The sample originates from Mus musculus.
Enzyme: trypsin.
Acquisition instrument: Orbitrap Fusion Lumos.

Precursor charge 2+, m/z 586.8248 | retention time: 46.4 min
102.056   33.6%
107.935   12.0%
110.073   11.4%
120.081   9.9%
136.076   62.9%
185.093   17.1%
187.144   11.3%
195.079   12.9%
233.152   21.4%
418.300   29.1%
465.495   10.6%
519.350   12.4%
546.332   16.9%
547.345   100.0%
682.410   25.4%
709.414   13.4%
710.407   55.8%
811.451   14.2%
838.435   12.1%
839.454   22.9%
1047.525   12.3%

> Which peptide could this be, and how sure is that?
[TMTpro]-LEYETTL (prob. 0.95)

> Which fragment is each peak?
233.15 [y2+]; 418.30 [b1+]; 547.35 [b2+]; 710.41 [b3+]; 839.45 [b4+]; 519.35 [a2+]; 682.41 [a3+]; 102.06 [E immonium]; 136.08 [Y immonium]